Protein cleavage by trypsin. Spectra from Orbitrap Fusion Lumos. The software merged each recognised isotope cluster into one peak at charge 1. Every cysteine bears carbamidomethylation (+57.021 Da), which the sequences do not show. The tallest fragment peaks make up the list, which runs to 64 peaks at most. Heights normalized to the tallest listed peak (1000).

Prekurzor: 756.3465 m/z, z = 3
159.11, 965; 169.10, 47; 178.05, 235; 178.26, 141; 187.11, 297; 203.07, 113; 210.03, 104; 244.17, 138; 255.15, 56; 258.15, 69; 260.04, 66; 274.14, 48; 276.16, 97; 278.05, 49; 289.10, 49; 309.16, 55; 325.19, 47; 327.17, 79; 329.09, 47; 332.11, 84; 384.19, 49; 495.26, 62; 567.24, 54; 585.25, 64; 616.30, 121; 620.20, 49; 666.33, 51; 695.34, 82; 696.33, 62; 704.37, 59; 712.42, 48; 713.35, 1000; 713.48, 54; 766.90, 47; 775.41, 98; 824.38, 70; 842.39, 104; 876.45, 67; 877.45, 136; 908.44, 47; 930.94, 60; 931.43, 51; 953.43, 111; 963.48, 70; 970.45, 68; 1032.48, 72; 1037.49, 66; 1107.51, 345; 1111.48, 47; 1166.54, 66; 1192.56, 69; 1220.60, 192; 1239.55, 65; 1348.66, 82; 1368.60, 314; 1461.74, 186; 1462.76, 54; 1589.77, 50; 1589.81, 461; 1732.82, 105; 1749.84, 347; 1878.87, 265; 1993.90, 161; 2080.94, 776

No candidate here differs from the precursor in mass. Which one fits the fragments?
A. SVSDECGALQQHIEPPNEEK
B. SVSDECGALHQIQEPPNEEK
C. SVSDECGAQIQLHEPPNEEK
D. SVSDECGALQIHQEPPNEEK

D, SVSDECGALQIHQEPPNEEK. Matched b and y ions: 15 for A, 15 for B, 14 for C and 17 for D.

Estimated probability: 99%
Peak labels: 276.16 [y2], 616.30 [y5], 713.35 [y6], 842.39 [y7], 970.45 [y8], 1107.51 [y9], 1220.60 [y10], 1348.66 [y11], 1461.74 [y12], 766.90 [y13++], 1589.81 [y14], 1749.84 [y15], 1878.87 [y16], 1993.90 [y17], 2080.94 [y18], 187.11 [b2], 274.14 [b3], 258.15 [y2-H2O], 695.34 [y6-H2O], 696.33 [y6-NH3], 824.38 [y7-H2O], 953.43 [y8-NH3], 666.33 [y11-NH3++], 1732.82 [y15-NH3], 930.94 [y16-H2O++], 931.43 [y16-NH3++], 169.10 [b2-H2O], 159.11 [a2], 203.07 [int(SD)], 289.10 [int(CGA)], 309.16 [int(PPN)], 332.11 [int(SDE)], 567.24 [int(PPNEE)]